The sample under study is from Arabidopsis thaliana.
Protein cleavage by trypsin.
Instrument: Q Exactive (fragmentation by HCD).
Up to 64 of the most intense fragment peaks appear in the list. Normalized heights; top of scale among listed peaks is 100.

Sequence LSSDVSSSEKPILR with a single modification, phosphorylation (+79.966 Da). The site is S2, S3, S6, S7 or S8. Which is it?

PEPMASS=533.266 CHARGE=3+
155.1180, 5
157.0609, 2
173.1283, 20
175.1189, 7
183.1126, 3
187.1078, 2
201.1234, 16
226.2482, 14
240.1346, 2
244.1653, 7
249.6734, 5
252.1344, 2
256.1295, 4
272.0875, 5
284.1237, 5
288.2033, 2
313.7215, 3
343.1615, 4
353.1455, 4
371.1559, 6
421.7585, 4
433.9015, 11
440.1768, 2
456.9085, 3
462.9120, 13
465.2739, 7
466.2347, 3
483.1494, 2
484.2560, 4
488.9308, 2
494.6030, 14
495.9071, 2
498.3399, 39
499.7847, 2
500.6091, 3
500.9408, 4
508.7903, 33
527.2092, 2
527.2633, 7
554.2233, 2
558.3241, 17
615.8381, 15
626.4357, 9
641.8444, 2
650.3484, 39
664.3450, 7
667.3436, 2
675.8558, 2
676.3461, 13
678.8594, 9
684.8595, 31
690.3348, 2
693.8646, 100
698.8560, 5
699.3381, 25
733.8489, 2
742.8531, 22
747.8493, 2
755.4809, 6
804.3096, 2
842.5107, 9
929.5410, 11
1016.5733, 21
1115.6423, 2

b2 at 201.1234 and y12 2+ at 699.3381 can be explained by S3 but not by S2. Ion(s) y9 2+ at 508.7903, y10 2+ at 558.3241 and y9 at 1016.5733: match for S3, no match for S6. y9 2+ at 508.7903, y10 2+ at 558.3241 and y9 at 1016.5733: consistent with S3, not with S7. LSS(ph)DVSSSEKPILR, with S3 as the site.

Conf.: very strong
Fragment ions:
mz,ion
693.86,y13-H3PO4 2+
498.34,y4
650.35,y12-H3PO4 2+
508.79,y9 2+
699.34,y12 2+
742.85,y13 2+
1016.57,y9
173.13,a2
558.32,y10 2+
201.12,b2
615.84,y11 2+
929.54,y8
626.44,y5
842.51,y7
175.12,y1
465.27,y8 2+
527.26,parent-H2O 3+
755.48,y6
249.67,y4 2+
421.76,y7 2+
500.94,parent-H3PO4 3+ iso1
183.11,b2-H2O
500.61,parent-H3PO4 3+
313.72,y5 2+
499.78,y9-H2O 2+
288.20,y2
187.11,int VS
733.85,y13-H2O 2+
690.33,y12-H2O 2+
483.15,b4
1115.64,y10